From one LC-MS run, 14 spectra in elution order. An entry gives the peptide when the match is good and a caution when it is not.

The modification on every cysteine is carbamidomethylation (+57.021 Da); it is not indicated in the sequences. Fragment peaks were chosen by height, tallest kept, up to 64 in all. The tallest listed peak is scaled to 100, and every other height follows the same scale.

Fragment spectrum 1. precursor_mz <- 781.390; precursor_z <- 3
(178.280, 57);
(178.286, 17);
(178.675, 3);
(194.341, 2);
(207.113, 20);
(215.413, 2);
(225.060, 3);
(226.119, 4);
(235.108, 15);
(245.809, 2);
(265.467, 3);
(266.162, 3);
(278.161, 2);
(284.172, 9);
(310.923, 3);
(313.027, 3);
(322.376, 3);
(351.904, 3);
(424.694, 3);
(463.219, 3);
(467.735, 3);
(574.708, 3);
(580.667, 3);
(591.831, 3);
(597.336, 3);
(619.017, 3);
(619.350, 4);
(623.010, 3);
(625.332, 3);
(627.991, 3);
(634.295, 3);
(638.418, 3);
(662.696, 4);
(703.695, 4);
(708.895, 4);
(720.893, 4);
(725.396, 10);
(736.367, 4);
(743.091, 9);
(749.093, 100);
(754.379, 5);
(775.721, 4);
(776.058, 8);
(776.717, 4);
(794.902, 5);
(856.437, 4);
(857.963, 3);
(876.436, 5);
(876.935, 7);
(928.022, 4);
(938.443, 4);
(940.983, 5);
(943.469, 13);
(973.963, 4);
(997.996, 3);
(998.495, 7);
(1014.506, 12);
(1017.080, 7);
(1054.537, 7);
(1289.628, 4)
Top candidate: AYLDKYGNKFQASMGAEAIHK (99%)
PTMs: none; Observed mass: 2341.148 Da; Residues the ladder does not order: A1-Y2, G7-K9, F10-Q11, G15-A16, E17-I19, H20-K21
Assigned peaks: 207.11 is a2, 235.11 is b2, 266.16 is y2-H2O, 284.17 is y2, 463.22 is b4, 597.34 is y5, 725.40 is y7, 736.37 is b6-H2O, 754.38 is b6, 775.72 is p-NH3^3, 776.06 is p-NH3^3 M+1, 794.90 is y15^2, 856.44 is y8, 876.44 is y16^2, 876.94 is y16^2 M+1, 943.47 is y9, 998.00 is y18^2, 998.50 is y18^2 M+1, 1014.51 is y10, 1054.54 is y19^2, 1289.63 is y12

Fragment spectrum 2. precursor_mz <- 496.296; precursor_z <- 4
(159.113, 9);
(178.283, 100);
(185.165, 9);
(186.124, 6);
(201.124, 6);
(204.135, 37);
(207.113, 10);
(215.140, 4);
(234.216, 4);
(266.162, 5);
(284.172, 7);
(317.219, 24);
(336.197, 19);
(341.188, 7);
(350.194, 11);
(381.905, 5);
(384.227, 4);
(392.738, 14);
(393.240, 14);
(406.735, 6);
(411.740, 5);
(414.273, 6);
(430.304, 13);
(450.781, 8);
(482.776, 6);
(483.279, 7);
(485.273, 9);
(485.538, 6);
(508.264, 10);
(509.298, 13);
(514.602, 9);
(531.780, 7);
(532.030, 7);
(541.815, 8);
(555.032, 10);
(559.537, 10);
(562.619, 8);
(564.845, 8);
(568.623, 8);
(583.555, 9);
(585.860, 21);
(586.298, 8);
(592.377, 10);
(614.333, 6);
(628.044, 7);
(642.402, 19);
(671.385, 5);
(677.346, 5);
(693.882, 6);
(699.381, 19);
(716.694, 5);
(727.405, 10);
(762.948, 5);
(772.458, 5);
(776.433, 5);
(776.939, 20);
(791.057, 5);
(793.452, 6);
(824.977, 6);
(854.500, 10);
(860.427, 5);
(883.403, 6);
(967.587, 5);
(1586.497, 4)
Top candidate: ANLNLDSLKLADGKVIGLK (85%) or another sequence or form (15%)
PTMs: none; Observed mass: 1981.155 Da; Residues the ladder does not order: A1-K9, A11-K14, G17-K19
Assigned peaks: 159.11 is y3^2, 317.22 is y3, 430.30 is y4, 450.78 is y9^2, 485.27 is b9^2, 541.82 is b10^2, 727.41 is b14^2, 776.94 is b15^2, 824.98 is b16-NH3^2

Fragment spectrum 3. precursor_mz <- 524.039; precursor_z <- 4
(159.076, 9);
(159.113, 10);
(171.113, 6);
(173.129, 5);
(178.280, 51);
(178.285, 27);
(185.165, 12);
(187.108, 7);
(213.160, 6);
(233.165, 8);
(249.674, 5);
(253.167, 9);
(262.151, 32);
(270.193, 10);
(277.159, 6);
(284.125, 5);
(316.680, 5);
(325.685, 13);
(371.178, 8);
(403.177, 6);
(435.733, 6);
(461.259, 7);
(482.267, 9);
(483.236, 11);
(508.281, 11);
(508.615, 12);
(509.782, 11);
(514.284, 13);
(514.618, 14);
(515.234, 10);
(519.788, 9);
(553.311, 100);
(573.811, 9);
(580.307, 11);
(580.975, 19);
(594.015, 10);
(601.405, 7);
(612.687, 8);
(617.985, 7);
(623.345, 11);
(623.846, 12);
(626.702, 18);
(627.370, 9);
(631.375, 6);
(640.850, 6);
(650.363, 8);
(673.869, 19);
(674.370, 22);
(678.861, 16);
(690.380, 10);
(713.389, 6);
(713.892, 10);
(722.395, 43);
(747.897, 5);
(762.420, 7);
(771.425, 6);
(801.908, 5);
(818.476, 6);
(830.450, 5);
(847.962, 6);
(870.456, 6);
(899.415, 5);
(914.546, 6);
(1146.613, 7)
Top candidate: LRPGEPPTVENAKSLLESR (90%)
PTMs: none; Observed mass: 2092.127 Da; Residues the ladder does not order: L1-R2, P3-E5, E10-E17, S18-R19
Assigned peaks: 253.17 is b2-NH3, 262.15 is y2, 270.19 is b2, 277.16 is b5^2, 284.13 is int PGE, 316.68 is b6-H2O^2, 325.69 is b6^2, 514.28 is y14^3, 514.62 is y14^3 M+1, 519.79 is p-NH3^4, 553.31 is b5, 573.81 is y10^2, 623.35 is y11^2, 623.85 is y11^2 M+1, 650.36 is b6, 673.87 is y12^2, 674.37 is y12^2 M+1, 713.39 is y13-H2O^2, 713.89 is y13-H2O^2 M+1, 722.40 is y13^2, 830.45 is b8-H2O, 1146.61 is y10

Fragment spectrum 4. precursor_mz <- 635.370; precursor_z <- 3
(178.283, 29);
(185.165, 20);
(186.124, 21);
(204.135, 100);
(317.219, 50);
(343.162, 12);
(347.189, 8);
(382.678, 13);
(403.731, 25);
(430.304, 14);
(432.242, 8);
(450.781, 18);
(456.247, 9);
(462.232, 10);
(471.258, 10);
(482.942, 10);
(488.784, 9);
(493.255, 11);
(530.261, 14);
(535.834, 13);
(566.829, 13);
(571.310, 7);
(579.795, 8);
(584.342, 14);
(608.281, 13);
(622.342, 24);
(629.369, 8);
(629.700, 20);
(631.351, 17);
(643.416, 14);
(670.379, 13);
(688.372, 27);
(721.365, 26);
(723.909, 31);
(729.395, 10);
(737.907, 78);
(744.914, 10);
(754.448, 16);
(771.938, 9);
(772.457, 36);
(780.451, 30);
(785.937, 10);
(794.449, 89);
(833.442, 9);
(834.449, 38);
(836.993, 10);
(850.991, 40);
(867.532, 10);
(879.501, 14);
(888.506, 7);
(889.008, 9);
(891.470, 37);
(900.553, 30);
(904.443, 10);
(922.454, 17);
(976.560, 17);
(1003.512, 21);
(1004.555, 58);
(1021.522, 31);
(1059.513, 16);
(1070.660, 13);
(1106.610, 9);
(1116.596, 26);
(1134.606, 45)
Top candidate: FEITVMIGIVVGLSQIGK (90%)
PTMs: none; Observed mass: 1903.088 Da; Residues the ladder does not order: F1-M6, V10-Q15, G17-K18
Assigned peaks: 186.12 is y2-H2O, 204.14 is y2, 317.22 is y3, 450.78 is y9^2, 535.83 is y11^2, 629.37 is p-H2O^3, 629.70 is p-NH3^3, 721.37 is b6, 834.45 is b7, 891.47 is b8, 900.55 is y9, 976.56 is a9, 1004.56 is b9, 1070.66 is y11

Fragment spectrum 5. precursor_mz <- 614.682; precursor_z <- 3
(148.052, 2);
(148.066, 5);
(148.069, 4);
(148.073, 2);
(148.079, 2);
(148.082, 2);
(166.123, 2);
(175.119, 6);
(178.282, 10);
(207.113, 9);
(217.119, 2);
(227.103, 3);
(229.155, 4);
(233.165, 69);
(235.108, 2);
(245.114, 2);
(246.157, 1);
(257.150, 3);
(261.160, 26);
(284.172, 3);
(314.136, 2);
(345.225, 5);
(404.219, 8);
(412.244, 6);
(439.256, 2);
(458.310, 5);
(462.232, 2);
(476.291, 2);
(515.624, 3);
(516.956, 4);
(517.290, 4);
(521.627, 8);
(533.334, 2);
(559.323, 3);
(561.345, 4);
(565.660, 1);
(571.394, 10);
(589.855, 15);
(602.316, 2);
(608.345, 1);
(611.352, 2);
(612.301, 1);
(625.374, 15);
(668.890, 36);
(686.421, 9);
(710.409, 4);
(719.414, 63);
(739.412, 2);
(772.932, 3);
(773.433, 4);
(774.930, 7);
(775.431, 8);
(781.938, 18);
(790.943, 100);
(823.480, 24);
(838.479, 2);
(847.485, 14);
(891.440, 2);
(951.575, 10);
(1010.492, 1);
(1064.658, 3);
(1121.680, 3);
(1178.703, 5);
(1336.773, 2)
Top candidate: unidentified
Observed mass: 1841.024 Da

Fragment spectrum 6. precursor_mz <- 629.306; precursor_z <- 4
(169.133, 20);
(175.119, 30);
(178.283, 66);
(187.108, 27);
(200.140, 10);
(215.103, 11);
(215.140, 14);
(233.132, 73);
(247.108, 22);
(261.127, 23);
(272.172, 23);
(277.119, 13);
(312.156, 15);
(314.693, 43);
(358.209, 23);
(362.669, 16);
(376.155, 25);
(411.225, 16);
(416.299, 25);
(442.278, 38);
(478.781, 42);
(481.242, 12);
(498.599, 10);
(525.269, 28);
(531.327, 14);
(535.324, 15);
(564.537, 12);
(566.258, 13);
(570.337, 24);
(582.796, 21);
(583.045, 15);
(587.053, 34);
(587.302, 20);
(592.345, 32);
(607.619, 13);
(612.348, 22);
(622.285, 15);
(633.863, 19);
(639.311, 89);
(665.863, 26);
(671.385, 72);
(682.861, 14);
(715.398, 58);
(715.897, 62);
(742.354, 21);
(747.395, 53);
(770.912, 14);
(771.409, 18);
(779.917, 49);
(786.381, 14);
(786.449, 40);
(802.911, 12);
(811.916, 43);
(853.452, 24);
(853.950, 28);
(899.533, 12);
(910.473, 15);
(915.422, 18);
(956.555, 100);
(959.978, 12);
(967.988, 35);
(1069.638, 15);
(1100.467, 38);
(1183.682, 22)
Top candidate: (ac)-M(ox)LDVNNFEYM(ox)NIGLASPDKIR (99%)
PTMs: acetylation on the N-terminus, oxidation on M1 and oxidation on M10; Observed mass: 2513.195 Da; Residues the ladder does not order: M1-F7, K19-I20
Assigned peaks: 175.12 is y1, 200.14 is y3-NH3^2, 314.69 is y5^2, 358.21 is y6^2, 416.30 is y3, 478.78 is y9^2, 498.60 is y13^3, 531.33 is y4, 535.32 is y10^2, 592.35 is y11^2, 633.86 is y12-CH4SO^2, 665.86 is y12^2, 715.40 is y13-CH4SO^2, 715.90 is y13-CH4SO^2 M+1, 747.40 is y13^2, 779.92 is y14-CH4SO^2, 786.45 is y7, 802.91 is y14-H2O^2, 811.92 is y14^2, 899.53 is y8, 956.56 is y9, 1069.64 is y10, 1183.68 is y11

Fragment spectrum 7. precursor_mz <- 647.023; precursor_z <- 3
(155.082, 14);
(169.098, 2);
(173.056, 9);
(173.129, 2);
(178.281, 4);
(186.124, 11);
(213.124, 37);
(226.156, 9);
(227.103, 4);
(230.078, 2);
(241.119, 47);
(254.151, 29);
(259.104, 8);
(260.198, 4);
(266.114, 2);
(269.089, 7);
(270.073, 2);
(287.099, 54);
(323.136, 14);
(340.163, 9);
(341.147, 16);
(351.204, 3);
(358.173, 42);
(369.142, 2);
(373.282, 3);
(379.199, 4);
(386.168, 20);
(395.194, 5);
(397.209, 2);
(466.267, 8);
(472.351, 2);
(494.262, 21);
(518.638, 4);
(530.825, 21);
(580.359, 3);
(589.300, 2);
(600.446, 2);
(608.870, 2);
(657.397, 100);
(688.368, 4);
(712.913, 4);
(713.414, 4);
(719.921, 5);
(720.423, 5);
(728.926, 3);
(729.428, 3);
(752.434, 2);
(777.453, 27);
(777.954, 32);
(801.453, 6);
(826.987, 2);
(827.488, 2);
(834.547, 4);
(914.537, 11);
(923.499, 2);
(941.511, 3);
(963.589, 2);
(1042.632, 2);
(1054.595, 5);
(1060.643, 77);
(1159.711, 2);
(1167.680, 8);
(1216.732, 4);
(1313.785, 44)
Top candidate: GENVPEPGVPESFKVLIK (99%)
PTMs: none; Observed mass: 1938.047 Da; Residues the ladder does not order: G1-E6, S12-F13, I17-K18
Assigned peaks: 254.15 is int PGV, 260.20 is y2, 351.20 is int PGVP, 373.28 is y3, 472.35 is y4, 530.83 is y9^2, 580.36 is y10^2, 589.30 is int PESFK, 600.45 is y5, 608.87 is y11^2, 657.40 is y12^2, 688.37 is int PESFKV, 712.91 is y13-H2O^2, 713.41 is y13-H2O^2 M+1, 834.55 is y7, 963.59 is y8, 1042.63 is y9-H2O, 1060.64 is y9, 1159.71 is y10, 1216.73 is y11, 1313.79 is y12

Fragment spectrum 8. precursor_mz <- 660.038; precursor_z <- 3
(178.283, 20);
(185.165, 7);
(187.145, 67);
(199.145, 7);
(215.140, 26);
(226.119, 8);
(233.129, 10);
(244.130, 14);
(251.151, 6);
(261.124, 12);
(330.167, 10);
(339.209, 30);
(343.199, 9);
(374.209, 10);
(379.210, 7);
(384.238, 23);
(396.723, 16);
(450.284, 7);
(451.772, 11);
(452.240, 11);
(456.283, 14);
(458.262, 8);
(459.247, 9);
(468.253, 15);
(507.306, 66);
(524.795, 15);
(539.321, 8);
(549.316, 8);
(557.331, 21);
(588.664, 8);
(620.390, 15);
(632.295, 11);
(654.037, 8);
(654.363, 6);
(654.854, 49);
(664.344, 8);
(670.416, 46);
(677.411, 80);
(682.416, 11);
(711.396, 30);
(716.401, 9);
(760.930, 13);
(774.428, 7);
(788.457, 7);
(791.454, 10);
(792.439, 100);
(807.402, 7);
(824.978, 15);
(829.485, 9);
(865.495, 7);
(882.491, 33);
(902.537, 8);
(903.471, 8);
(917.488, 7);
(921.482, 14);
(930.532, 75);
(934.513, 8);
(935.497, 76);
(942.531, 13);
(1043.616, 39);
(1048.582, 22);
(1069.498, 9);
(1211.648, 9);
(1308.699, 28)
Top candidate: not identified
Observed mass: 1977.092 Da

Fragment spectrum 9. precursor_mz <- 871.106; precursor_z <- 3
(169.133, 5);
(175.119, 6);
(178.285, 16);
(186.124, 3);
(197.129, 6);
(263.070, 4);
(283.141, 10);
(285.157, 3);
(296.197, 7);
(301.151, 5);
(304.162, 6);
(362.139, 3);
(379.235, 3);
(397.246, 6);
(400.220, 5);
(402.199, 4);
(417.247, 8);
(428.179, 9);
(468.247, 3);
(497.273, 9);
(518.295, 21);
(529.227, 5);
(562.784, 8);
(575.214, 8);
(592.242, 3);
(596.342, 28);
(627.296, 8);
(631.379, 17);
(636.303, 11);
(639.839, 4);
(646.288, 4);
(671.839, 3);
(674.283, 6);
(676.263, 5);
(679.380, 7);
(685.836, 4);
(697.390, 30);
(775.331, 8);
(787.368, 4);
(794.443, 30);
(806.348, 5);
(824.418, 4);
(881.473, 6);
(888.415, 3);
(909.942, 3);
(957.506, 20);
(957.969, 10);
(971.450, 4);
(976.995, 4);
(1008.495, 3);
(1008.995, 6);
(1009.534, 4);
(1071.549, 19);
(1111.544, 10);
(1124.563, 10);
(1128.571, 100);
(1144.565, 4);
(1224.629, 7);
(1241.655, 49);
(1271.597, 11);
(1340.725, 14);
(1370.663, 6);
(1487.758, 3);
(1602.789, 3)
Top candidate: DGKPVVTPSQDM(ox)VLGNYYLTLER (99%)
PTMs: oxidation on M12; Observed mass: 2610.296 Da; Residues the ladder does not order: D1-K3, P4-V5
Assigned peaks: 169.13 is int PV-CO, 175.12 is y1, 186.12 is int GK, 197.13 is int PV, 263.07 is int DM(ox), 283.14 is b3-H2O, 285.16 is int LGN, 296.20 is int PVV, 301.15 is b3, 304.16 is y2, 362.14 is int DM(ox)V, 397.25 is int PVVT, 400.22 is y3-NH3, 417.25 is y3, 428.18 is int PSQD, 497.27 is b5, 518.30 is y4, 562.78 is b11^2, 575.21 is int PSQDM(ox), 596.34 is b6, 627.30 is b12-H2O^2, 631.38 is y5, 636.30 is b12^2, 674.28 is int PSQDM(ox)V, 679.38 is b7-H2O, 685.84 is b13^2, 697.39 is b7, 794.44 is b8, 881.47 is b9, 957.51 is y7, 957.97 is y16^2, 1008.50 is y17^2, 1009.00 is y17^2 M+1, 1009.53 is b10, 1071.55 is y8, 1111.54 is y9-NH3, 1124.56 is b11, 1128.57 is y9, 1224.63 is y10-NH3, 1241.66 is y10, 1271.60 is b12, 1340.73 is y11, 1370.66 is b13, 1487.76 is y12, 1602.79 is y13

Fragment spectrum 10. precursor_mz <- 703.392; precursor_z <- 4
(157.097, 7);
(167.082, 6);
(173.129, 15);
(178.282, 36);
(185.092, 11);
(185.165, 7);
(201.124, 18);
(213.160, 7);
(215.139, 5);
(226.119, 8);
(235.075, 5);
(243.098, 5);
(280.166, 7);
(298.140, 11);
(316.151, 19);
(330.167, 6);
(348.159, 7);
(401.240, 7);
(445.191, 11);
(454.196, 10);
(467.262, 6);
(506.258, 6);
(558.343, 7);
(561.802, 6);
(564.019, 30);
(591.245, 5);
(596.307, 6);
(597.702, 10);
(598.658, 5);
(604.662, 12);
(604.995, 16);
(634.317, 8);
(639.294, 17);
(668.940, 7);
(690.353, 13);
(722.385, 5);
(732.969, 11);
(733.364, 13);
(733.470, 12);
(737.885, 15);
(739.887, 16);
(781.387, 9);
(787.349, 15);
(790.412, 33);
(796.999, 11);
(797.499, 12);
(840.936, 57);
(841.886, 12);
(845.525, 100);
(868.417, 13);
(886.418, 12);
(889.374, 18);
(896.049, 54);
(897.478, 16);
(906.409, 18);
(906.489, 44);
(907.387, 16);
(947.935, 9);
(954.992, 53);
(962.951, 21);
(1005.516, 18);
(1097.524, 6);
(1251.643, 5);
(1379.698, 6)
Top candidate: M(ox)SIQDTNTITPQQLINIRPVIASIK (90%)
PTMs: oxidation on M1; Observed mass: 2809.539 Da; Residues the ladder does not order: M1-S2, Q4-D5, T6-T8, L14-K25
Assigned peaks: 201.12 is y4-NH3^2, 235.08 is b2, 348.16 is b3, 401.24 is y4-NH3, 467.26 is int PQQL, 564.02 is y15^3, 591.25 is b5, 597.70 is y16^3, 668.94 is y12^2, 732.97 is y13^2, 733.47 is y13^2 M+1, 797.00 is y14^2, 797.50 is y14^2 M+1, 845.53 is y15^2, 889.37 is b8-H2O, 896.05 is y16^2, 907.39 is b8

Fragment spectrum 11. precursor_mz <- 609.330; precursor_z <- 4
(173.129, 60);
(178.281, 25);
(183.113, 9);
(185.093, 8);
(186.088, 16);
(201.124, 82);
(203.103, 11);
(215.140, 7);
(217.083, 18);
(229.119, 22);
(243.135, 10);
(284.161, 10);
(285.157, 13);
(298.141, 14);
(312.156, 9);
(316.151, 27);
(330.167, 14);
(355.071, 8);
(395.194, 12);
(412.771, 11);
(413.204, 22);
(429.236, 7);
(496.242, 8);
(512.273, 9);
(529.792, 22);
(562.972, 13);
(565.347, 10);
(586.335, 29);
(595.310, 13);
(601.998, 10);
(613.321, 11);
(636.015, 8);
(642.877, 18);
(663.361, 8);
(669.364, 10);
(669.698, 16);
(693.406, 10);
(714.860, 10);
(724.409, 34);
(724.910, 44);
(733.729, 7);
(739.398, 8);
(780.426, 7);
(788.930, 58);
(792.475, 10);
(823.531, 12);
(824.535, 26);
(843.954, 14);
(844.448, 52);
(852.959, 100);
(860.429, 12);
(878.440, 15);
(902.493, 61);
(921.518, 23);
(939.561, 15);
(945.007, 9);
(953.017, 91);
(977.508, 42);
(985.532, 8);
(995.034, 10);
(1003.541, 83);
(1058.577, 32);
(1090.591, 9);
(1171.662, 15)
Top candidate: VTDITTVQEYLLHEVQKVYR (50%) or VTDLTTVQEYLLHEVQKVYR (50%)
Observed mass: 2433.291 Da
Assigned peaks under the best match: 173.13 is a2, 183.11 is b2-H2O, 185.09 is int TT-H2O, 201.12 is b2, 203.10 is int TT, 215.14 is int IT, 217.08 is int TD, 229.12 is int DI, 298.14 is b3-H2O, 312.16 is int TDI-H2O, 316.15 is b3, 330.17 is int TDI, 429.24 is b4, 512.27 is b5-H2O, 529.79 is y8^2, 565.35 is y4, 586.34 is y9^2, 602.00 is y14^3, 613.32 is b6-H2O, 642.88 is y10^2, 669.36 is y16^3, 669.70 is y16^3 M+1, 693.41 is y5, 724.41 is y11^2, 724.91 is y11^2 M+1, 788.93 is y12^2, 792.48 is y6, 843.95 is y13-H2O^2, 844.45 is y13-NH3^2, 852.96 is y13^2, 902.49 is y14^2, 921.52 is y7, 953.02 is y15^2, 995.03 is y16-NH3^2, 1003.54 is y16^2, 1058.58 is y8, 1171.66 is y9

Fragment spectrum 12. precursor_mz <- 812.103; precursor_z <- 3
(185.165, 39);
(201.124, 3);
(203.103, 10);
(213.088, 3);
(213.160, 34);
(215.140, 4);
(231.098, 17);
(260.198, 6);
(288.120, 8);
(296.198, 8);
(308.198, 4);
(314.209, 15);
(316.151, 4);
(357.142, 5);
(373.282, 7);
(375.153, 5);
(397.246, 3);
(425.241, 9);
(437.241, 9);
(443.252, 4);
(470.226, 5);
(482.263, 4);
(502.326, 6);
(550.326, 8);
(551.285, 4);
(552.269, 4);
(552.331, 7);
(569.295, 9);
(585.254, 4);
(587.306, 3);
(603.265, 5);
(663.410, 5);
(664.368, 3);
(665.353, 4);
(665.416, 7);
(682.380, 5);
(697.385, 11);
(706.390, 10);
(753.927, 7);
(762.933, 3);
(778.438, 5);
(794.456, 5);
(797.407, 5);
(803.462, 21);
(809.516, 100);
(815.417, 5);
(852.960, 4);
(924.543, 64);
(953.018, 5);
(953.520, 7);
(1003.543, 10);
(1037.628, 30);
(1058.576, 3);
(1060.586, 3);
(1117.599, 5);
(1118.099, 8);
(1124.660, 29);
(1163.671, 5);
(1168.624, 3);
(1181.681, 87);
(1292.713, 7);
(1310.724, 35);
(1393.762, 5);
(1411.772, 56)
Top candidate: VTDITTVQEYLLHEVQKVYR (45%) or VTDLTTVQEYLLHEVQKVYR (45%)
Observed mass: 2433.287 Da
Assigned peaks under the best match: 201.12 is b2, 316.15 is b3, 852.96 is y13^2, 953.02 is y15^2, 953.52 is y15^2 M+1, 1003.54 is y16^2, 1058.58 is y8, 1117.60 is y18^2, 1118.10 is y18^2 M+1

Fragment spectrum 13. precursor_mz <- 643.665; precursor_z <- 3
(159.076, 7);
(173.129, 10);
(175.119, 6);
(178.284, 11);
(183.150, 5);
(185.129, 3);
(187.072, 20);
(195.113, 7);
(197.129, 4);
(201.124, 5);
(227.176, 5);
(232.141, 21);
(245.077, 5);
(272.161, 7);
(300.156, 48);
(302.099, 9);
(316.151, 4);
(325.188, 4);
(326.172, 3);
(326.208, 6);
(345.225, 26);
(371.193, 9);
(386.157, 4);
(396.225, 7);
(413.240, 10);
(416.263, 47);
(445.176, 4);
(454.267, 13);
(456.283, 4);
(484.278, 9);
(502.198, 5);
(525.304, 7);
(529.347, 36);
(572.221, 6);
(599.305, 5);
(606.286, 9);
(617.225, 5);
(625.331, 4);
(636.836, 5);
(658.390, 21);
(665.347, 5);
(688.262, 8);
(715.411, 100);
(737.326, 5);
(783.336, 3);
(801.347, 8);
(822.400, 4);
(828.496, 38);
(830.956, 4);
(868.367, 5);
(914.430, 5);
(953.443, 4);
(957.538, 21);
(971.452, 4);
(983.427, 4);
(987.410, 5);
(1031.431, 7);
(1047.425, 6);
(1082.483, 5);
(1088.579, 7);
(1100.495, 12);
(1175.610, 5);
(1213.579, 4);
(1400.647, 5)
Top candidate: GEILADGPSMELGELALGR as its M+1 isotope (90%)
PTMs: none; Observed mass: 1927.973 Da (M+1 peak); Residues the ladder does not order: G1-E2
Assigned peaks: 159.08 is a2, 175.12 is y1, 185.13 is int LA, 187.07 is b2, 227.18 is int IL, 232.14 is y2, 272.16 is a3, 300.16 is b3, 345.23 is y3, 371.19 is int GELA, 413.24 is b4, 416.26 is y4, 445.18 is int PSME, 456.28 is a5, 484.28 is b5, 529.35 is y5, 599.31 is b6, 636.84 is y12^2, 658.39 is y6, 665.35 is y13^2, 715.41 is y7, 822.40 is b9-H2O, 828.50 is y8, 953.44 is b10-H2O, 957.54 is y9, 971.45 is b10, 1082.48 is b11-H2O, 1088.58 is y10, 1100.50 is b11, 1175.61 is y11, 1213.58 is b12

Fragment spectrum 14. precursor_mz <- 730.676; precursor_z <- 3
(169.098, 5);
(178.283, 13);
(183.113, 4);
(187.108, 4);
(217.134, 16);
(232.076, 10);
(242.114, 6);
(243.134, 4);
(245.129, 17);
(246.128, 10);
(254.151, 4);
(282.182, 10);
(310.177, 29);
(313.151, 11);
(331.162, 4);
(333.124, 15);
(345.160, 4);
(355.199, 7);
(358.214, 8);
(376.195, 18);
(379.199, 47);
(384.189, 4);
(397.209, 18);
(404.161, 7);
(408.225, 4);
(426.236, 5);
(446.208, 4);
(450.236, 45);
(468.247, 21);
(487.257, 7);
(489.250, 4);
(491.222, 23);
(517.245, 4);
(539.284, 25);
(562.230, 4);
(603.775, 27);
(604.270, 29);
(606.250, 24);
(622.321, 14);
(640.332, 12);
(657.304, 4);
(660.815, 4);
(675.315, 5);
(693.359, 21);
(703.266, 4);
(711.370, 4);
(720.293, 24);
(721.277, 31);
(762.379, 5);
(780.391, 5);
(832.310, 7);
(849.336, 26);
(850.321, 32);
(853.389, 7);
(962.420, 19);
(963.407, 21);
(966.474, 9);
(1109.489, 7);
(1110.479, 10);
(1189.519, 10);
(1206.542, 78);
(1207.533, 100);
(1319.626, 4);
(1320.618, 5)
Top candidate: (pyro)-QVVSAATACIPFLENDDSNR (99%)
PTMs: cyclisation to pyroglutamate on the N-terminus; Observed mass: 2189.006 Da; Residues the ladder does not order: Q1-V3, S18-R20
Assigned peaks: 169.10 is int VS-H2O, 183.11 is a2, 187.11 is int VS, 217.13 is int PF-CO, 232.08 is int AC, 243.13 is int LE, 245.13 is int PF, 282.18 is a3, 310.18 is b3, 331.16 is int SAAT, 333.12 is int TAC, 345.16 is int ACI, 358.21 is int IPF, 376.20 is y3, 379.20 is b4-H2O, 397.21 is b4, 404.16 is int ATAC, 446.21 is int TACI, 450.24 is b5-H2O, 468.25 is b5, 487.26 is int PFLE, 491.22 is y4, 539.28 is b6, 603.78 is y10^2, 606.25 is y5, 622.32 is b7-H2O, 640.33 is b7, 693.36 is b8-H2O, 703.27 is y6-NH3, 711.37 is b8, 720.29 is y6, 832.31 is y7-NH3, 849.34 is y7, 853.39 is b9-H2O, 962.42 is y8, 966.47 is b10-H2O, 1109.49 is y9, 1189.52 is y10-NH3, 1206.54 is y10, 1319.63 is y11

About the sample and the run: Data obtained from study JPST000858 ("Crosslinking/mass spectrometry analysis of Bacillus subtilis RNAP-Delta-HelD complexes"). Crosslinking mass spectrometry was used to probe how binding of the delta subunit and HelD reshapes Bacillus subtilis RNA polymerase. RNAP purified from a helD/rpoE deletion strain was assembled alone, with delta, with HelD, or with both. Each complex was crosslinked with sulfo-SDA and analysed unfractionated and as size-exclusion fractions enriched for crosslinked peptides. Sulfo-SDA photo-crosslinking, SDS-PAGE band excision, in-gel digestion, StageTip desalting; 10% injected directly, 90% SEC-fractionated (Superdex Peptide); C18 nanoLC, Orbitrap Fusion Lumos DDA, HCD, charge 3-7+. Proteins were proteolysed with trypsin. The measurements were made on Orbitrap Fusion Lumos.